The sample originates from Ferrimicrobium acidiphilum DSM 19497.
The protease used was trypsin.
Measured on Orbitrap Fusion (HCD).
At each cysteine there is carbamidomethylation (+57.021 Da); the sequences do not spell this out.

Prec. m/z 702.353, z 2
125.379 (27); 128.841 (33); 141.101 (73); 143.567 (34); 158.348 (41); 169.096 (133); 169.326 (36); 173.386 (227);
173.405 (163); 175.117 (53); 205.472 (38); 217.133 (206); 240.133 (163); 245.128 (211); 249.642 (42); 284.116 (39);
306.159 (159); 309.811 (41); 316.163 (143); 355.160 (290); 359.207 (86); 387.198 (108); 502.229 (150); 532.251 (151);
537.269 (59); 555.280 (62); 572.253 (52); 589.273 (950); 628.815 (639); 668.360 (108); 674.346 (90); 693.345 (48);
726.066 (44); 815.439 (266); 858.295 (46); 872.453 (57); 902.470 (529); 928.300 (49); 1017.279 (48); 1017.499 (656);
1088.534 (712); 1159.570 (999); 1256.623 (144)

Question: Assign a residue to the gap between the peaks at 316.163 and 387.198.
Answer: Peak-to-peak difference 71.035; matches alanine (A), residue mass 71.037.

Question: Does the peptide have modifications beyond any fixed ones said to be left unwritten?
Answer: Modifications to report: none.

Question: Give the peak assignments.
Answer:
- 141.101: int(PA-CO)
- 169.096: int(PA)
- 175.117: y1
- 217.133: a2
- 240.133: int(PAA)
- 245.128: b2
- 306.159: y2
- 316.163: b3
- 355.160: int(PAAD)
- 359.207: a4
- 387.198: b4
- 502.229: b5
- 532.251: y4
- 572.253: y5-NH3
- 589.273: y5
- 628.815: y12++
- 693.345: prec-H2O++
- 872.453: b9
- 902.470: y8
- 1017.499: y9
- 1088.534: y10
- 1159.570: y11
- 1256.623: y12

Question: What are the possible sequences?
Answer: FPAADSLLGPEMR (prob. 0.99)

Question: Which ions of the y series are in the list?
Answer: y1, y2, y4, y5, y8, y9, y10, y11 and y12.

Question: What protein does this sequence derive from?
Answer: Carbamoyl phosphate synthase large chain (carB, A0A0D8FSU5), residues 916 to 928.

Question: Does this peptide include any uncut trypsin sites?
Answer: No missed sites.